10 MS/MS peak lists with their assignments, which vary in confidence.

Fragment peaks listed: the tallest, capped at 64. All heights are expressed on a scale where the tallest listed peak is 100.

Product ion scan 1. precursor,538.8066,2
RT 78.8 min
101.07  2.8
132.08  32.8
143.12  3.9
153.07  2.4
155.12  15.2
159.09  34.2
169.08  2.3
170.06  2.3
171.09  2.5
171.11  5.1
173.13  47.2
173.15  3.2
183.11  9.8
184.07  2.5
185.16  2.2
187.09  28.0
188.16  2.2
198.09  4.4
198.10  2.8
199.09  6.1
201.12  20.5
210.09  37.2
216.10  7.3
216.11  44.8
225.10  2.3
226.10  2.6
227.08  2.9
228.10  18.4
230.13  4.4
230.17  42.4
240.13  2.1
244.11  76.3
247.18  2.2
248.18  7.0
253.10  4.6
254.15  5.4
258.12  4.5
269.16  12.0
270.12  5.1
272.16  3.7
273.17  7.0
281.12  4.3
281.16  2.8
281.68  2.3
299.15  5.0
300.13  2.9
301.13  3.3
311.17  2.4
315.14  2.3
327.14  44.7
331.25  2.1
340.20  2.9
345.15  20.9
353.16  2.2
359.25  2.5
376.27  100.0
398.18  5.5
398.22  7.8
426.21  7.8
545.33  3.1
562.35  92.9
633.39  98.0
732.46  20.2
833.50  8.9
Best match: none found
Neutral mass: 1075.599 Da

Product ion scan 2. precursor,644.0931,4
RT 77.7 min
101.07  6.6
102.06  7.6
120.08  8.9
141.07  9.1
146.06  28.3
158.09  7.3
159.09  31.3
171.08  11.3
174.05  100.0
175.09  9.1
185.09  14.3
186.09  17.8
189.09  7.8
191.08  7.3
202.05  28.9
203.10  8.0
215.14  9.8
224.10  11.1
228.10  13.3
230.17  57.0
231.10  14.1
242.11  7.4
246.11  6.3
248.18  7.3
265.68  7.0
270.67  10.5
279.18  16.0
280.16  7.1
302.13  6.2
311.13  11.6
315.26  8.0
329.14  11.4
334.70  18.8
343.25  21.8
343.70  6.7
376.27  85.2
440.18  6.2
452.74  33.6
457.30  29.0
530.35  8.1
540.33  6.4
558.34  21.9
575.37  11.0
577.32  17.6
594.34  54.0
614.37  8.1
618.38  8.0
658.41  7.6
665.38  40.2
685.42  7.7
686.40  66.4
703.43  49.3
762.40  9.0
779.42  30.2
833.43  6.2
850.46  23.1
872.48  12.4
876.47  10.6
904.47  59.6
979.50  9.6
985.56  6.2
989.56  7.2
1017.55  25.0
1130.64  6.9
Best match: not identified
Neutral mass: 2572.343 Da

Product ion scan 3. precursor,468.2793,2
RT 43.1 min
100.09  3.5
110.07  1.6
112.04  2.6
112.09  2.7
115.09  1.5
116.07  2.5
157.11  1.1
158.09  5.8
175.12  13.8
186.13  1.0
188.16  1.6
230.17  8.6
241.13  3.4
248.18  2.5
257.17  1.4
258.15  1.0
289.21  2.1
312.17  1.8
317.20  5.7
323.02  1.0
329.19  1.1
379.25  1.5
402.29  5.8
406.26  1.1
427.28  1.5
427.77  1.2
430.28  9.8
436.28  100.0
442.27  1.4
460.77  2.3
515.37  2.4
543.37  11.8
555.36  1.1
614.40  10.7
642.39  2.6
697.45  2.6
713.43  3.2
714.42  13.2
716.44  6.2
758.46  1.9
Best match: not identified
Neutral mass: 934.544 Da

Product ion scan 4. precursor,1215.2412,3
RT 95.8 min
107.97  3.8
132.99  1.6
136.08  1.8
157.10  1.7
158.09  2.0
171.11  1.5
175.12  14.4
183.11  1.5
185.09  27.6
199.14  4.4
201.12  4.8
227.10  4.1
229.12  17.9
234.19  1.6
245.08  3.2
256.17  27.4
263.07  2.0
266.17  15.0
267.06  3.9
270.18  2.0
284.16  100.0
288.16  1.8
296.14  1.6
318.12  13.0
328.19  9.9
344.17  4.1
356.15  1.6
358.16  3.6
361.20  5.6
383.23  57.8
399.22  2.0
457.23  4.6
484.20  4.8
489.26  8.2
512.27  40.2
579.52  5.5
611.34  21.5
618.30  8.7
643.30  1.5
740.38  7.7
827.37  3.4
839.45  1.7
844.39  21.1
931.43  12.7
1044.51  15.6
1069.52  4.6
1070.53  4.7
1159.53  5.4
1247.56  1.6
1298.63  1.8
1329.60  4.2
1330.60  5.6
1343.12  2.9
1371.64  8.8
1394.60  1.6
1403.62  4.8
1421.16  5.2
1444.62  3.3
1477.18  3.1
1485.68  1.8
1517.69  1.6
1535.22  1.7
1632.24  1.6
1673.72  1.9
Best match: (+42.01)-AAVVEVEVGGGALAERELDEVDM(+15.99)SDLSPEEQWR (fairly high)
Error: +0.6 ppm | Species: Mus musculus | Neutral mass: 3642.702 Da | Order not shown by the fragments: A1-A2, G9-S24, P28-E29
Peaks accounted for:
107.97  3.8 [none]
132.99  1.6 [none]
136.08  1.8 [none]
157.10  1.7 [a2+]
158.09  2.0 [y1-NH3+]
171.11  1.5 [internal-AV]
175.12  14.4 [y1+]
183.11  1.5 [internal-LS-H2O]
185.09  27.6 [b2+]
199.14  4.4 [internal-VV]
201.12  4.8 [internal-LS]
227.10  4.1 [internal-PE]
229.12  17.9 [internal-VE]
234.19  1.6 [none]
245.08  3.2 [internal-DE]
256.17  27.4 [a3+]
263.07  2.0 [internal-DM(+15.99)]
266.17  15.0 [none]
267.06  3.9 [none]
270.18  2.0 [internal-AVV]
284.16  100.0 [b3+]
288.16  1.8 [none]
296.14  1.6 [none]
318.12  13.0 [none]
328.19  9.9 [internal-VVE]
344.17  4.1 [y2-NH3+]
356.15  1.6 [internal-PEE]
358.16  3.6 [internal-EVE]
361.20  5.6 [y2+]
383.23  57.8 [b4+]
399.22  2.0 [internal-AVVE]
457.23  4.6 [internal-VEVE]
484.20  4.8 [internal-PEEQ]
489.26  8.2 [y3+]
512.27  40.2 [b5+]
579.52  5.5 [none]
611.34  21.5 [b6+]
618.30  8.7 [y4+]
643.30  1.5 [none]
740.38  7.7 [b7+]
827.37  3.4 [y6-NH3+]
839.45  1.7 [b8+]
844.39  21.1 [y6+]
931.43  12.7 [y7+]
1044.51  15.6 [y8+]
1069.52  4.6 [none]
1070.53  4.7 [none]
1159.53  5.4 [y9+]
1247.56  1.6 [none]
1298.63  1.8 [none]
1329.60  4.2 [y11-CH4SO+]
1330.60  5.6 [y11-CH4SO+ iso1]
1343.12  2.9 [none]
1371.64  8.8 [none]
1394.60  1.6 [none]
1403.62  4.8 [none]
1421.16  5.2 [none]
1444.62  3.3 [none]
1477.18  3.1 [none]
1485.68  1.8 [none]
1517.69  1.6 [none]
1535.22  1.7 [none]
1632.24  1.6 [none]
1673.72  1.9 [none]

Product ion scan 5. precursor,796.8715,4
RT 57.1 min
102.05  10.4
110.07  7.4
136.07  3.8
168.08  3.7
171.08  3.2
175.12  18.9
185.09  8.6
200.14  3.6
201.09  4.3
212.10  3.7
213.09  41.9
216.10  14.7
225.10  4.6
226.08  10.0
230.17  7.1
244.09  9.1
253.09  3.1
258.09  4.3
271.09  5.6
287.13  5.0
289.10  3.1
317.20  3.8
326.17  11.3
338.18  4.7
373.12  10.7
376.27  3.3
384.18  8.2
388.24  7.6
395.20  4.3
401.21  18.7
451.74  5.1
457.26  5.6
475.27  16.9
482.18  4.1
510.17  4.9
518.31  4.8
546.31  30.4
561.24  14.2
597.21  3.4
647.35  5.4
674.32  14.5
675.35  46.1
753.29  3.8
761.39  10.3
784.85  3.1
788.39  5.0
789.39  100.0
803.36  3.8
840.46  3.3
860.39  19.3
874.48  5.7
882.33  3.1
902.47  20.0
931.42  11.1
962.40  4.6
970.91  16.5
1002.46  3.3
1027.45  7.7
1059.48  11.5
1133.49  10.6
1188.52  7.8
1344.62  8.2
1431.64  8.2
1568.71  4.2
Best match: no confident match
Neutral mass: 3183.457 Da

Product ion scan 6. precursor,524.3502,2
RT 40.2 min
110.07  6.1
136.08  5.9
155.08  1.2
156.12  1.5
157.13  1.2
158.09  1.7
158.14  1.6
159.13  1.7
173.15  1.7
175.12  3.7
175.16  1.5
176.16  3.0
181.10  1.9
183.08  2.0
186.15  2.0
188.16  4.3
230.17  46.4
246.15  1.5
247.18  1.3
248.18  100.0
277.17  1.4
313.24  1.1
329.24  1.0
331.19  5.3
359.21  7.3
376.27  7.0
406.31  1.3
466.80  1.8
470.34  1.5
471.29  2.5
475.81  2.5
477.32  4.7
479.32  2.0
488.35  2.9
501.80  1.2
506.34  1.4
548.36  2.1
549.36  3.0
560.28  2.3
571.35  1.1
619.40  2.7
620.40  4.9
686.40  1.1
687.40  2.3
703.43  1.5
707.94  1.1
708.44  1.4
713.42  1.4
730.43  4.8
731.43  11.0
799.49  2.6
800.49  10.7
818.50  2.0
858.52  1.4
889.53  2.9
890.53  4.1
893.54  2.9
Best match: unknown
Neutral mass: 1046.686 Da

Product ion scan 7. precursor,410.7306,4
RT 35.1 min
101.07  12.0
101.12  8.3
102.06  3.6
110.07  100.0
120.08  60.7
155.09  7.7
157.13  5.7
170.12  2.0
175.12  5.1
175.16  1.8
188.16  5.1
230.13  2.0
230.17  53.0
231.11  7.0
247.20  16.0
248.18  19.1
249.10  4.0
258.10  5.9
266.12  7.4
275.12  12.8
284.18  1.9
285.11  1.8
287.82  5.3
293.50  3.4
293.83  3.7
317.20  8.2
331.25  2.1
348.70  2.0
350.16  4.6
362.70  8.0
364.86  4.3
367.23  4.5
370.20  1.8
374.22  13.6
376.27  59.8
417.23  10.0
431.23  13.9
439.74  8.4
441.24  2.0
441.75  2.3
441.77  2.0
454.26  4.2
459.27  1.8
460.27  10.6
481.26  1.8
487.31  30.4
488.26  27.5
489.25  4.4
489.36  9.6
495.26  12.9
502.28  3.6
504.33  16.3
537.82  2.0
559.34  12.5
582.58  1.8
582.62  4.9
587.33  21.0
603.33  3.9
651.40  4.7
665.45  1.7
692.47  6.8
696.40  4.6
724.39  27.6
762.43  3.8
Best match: not identified
Neutral mass: 1638.893 Da

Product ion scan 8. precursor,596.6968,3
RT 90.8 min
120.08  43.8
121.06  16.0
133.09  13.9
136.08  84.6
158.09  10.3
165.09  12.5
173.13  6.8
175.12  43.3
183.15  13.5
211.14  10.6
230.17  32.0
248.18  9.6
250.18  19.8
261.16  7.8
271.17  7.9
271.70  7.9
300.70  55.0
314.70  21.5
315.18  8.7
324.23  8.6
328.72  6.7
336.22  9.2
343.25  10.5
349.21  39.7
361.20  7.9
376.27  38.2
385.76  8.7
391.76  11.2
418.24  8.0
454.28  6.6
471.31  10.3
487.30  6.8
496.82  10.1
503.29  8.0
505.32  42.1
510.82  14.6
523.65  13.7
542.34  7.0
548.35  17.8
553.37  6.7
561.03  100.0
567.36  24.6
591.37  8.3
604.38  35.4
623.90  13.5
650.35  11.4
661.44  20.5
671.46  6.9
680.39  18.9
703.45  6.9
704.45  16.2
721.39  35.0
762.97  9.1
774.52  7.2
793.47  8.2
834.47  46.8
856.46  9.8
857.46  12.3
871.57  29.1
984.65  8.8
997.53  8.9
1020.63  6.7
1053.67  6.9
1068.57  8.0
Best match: not identified
Neutral mass: 1787.069 Da

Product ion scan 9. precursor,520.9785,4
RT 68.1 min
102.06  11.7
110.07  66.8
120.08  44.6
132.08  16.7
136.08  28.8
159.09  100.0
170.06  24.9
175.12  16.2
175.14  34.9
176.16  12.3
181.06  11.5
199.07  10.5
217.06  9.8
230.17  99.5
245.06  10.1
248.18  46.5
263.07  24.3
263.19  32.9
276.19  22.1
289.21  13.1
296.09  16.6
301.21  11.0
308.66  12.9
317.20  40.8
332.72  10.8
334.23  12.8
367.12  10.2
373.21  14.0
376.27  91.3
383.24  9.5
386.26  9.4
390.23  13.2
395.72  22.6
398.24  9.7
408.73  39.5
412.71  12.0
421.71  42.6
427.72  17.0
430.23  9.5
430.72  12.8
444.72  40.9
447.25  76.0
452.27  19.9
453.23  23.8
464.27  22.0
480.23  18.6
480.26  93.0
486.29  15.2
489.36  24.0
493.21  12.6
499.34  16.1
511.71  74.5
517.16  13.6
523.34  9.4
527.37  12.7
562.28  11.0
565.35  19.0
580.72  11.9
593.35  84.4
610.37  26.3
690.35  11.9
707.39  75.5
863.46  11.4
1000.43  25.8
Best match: unidentified
Neutral mass: 2079.885 Da

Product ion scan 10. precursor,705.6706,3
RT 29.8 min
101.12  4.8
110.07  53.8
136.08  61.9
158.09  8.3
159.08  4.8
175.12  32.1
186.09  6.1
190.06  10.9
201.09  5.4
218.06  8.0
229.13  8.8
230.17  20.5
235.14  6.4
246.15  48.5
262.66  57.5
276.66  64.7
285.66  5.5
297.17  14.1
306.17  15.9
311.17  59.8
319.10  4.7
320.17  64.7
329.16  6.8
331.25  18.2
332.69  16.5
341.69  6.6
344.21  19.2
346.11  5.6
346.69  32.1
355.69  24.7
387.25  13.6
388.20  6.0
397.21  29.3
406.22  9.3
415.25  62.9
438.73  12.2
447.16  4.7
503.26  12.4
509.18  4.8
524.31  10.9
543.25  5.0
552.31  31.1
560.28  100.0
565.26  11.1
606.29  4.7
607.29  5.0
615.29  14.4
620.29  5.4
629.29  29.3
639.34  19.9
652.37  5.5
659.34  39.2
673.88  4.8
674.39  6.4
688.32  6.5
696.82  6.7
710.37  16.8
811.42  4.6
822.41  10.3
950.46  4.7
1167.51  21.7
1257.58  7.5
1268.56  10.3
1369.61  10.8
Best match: unidentified
Neutral mass: 2113.990 Da

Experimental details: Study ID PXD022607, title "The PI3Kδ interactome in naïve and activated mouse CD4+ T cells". The material is from Mus musculus. Conditions of this sample: material: CD4+ T cell blasts; extract: streptavidin affinity purification; mixed: p110δ-AviTag vs control pull-down, unstimulated vs TCR-stimulated. Protease used: trypsin. Instrument: Q Exactive Plus; fragmentation: HCD.